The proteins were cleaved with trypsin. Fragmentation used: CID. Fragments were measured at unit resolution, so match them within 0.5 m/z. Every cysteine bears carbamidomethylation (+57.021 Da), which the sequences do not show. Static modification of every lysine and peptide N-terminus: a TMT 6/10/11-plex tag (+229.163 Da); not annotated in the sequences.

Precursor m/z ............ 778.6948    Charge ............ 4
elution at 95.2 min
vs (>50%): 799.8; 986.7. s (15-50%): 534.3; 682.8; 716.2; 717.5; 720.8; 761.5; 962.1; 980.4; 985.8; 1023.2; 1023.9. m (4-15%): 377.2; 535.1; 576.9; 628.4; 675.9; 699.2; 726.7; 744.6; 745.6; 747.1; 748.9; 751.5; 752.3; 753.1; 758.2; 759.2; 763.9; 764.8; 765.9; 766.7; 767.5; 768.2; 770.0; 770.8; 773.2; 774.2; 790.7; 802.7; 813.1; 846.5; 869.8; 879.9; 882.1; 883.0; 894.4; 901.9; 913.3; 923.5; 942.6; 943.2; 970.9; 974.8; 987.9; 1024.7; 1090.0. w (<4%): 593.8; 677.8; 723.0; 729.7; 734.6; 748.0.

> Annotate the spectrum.
377.2 is b1, 534.3 is b7^2, 682.8 is y16^3, 716.2 is y6, 744.6 is b11^2, 799.8 is b17^3, 813.1 is y12^2, 846.5 is b13^2, 882.1 is b14^2, 913.3 is b20^3, 942.6 is b21^3, 974.8 is y15^2, 1023.2 is y16^2

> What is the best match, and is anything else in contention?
{"FVTSCSRPPLLGFAYLKPPFSIR": 0.99}

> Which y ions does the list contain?
y6, y12, y15 and y16.

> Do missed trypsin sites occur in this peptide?
None.